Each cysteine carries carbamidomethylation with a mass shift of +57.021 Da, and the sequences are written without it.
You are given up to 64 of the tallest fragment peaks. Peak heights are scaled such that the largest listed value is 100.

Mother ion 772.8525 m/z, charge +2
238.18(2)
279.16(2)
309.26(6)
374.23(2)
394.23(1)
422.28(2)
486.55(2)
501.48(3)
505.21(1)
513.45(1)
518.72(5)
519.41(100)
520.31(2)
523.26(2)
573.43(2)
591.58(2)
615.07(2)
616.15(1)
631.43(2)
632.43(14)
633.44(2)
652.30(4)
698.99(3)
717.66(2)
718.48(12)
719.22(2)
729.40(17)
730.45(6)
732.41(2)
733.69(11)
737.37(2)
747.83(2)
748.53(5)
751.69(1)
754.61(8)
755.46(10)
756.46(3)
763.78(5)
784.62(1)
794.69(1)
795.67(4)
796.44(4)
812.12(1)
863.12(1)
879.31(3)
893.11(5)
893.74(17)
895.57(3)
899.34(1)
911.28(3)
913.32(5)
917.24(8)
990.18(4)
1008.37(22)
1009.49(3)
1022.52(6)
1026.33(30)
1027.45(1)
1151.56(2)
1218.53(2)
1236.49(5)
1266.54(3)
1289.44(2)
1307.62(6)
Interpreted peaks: 238.18: y2, 309.26: y3, 519.41: y5, 632.43: y6, 733.69: y7, 893.74: y8, 1022.52: y9, 1266.54: y11, 523.26: b4, 652.30: b5, 913.32: b7, 1026.33: b8, 1236.49: b10, 1307.62: b11, 501.48: y5-H2O, 1008.37: b8-H2O, 1218.53: b10-H2O, 520.31: y5 13C, 633.44: y6 13C, 1009.49: b8-H2O 13C, 1027.45: b8 13C
Proposed sequence: YDDEECTLPIAGR[Label:13C(6)]
Chance of being right: 99%
Molecular formula: C58[13C]6H99N17O25S
Theoretical neutral mass: 1543.6920 Da
Bond coverage: 8 of 12

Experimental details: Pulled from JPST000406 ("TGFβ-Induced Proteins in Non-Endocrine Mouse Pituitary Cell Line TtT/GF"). Derived from Mus musculus. Experimental condition: strain: TtT/GF; material: cultured cells; silac mix: vehicle (light) and SB431542 TGFβ receptor I inhibitor (heavy); fraction: fraction 2. The protease here was trypsin. Instrument = LTQ Orbitrap. Fragments were measured at unit resolution, so match them within 0.5 m/z.